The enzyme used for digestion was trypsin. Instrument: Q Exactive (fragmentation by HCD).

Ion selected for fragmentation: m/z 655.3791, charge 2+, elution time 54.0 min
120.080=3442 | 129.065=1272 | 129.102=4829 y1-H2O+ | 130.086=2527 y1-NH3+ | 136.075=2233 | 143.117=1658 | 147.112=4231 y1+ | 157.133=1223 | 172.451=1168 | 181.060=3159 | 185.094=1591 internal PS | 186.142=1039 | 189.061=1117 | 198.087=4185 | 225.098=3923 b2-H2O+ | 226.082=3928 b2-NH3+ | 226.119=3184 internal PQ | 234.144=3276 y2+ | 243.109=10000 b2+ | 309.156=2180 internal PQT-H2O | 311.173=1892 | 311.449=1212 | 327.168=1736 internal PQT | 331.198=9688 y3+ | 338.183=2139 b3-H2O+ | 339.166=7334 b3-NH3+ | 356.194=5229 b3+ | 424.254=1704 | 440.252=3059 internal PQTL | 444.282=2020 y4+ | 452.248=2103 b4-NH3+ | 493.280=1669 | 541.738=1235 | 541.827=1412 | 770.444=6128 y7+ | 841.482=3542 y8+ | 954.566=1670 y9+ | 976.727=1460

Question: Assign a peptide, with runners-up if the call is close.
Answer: QNLLAPQTLPSK, probability 99%

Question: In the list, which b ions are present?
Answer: b2 and b3.

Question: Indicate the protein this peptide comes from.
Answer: Isoform 2 of Osteopontin (SPP1, P10451-5), residues 52 to 63.

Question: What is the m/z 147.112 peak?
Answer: m/z 147.112: y1+, the last residue (K), charge 1+.